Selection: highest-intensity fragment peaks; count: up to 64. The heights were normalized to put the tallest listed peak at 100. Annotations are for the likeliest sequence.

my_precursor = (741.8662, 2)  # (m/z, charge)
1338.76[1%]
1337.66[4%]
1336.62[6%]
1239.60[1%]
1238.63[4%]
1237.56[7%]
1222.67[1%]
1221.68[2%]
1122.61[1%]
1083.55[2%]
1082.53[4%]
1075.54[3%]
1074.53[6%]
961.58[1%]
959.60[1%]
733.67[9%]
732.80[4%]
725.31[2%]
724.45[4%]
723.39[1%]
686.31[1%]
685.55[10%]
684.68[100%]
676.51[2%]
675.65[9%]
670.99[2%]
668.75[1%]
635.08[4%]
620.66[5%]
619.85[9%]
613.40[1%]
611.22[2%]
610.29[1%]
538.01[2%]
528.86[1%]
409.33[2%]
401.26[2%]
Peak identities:
ion	m/z
y10	1082.53
y11^2+	619.85
y12^2+	684.68
b10	1074.53
b11	1237.56
b12	1336.62
y12-H2O^2+	675.65
precursor-H2O^2+	732.80
precursor-NH3^2+	733.67
b10 isotope	1075.54
y10 isotope	1083.55
b12 isotope	1337.66
Possible sequences:
* DERPTSMGSLYVK [high, 99%]
Formula: C63H103N17O22S
Calculated monoisotopic mass: 1481.7184 Da
Mass error: -0.4 ppm
Intensity explained: 75%
Residues the ladder does not order: P4-L10

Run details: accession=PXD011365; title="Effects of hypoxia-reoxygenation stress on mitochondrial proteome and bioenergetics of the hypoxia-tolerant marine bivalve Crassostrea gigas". Sample: Magallana gigas. Experimental condition: material: gill mitochondria. The digest was prepared with trypsin. Fragmentation technique: CID. Fragment tolerance: 0.5 m/z.